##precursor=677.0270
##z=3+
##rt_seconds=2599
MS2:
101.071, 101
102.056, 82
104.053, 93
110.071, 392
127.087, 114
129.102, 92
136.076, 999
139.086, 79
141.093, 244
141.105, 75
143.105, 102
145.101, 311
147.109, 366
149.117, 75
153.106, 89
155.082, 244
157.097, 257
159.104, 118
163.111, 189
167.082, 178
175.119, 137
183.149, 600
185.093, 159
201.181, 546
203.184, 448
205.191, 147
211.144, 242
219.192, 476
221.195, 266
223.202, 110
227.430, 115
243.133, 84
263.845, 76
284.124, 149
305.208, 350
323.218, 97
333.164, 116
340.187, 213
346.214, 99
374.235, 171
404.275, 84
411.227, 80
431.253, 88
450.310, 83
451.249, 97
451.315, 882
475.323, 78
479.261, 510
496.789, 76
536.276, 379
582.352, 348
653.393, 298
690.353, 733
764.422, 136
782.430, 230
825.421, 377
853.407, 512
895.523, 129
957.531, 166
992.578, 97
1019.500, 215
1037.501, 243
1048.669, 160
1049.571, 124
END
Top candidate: (itraq8)-C(pam)GPGYPSPLEAMK(itraq8)
Probability correct: 90%
Runners-up: none in contention
PTMs: an iTRAQ 8-plex tag on the N-terminus, propionamide on C1 and an iTRAQ 8-plex tag on K13
Precursor error: -2.1 ppm
Intensity explained: 44%
Backbone bonds with an ion: 10 of 12
Measured neutral mass: 2028.059 Da
Order not fixed by the main ion series: P3-G4, P6-S7
Matched peaks: immonium E = 102.056 | immonium M = 104.053 | immonium Y = 136.076 | int. PLE = 340.187 | y1 = 451.315 | b1 = 479.261 | y6²⁺ = 496.789 | b2 = 536.276 | y2 = 582.352 | y3 = 653.393 | b4 = 690.353 | y4-H2O = 764.422 | y4 = 782.430 | a5 = 825.421 | b5 = 853.407 | y5 = 895.523 | y6 = 992.578 | b7-H2O = 1019.500 | b7 = 1037.501

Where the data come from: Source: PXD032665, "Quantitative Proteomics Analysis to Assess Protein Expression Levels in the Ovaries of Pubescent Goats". The sample originates from Capra hircus. Sample conditions: strain: Anhui white goat; material: ovary; itraq mix: prepubertal and pubertal ovaries. The digest was prepared with trypsin. Run on Q Exactive HF.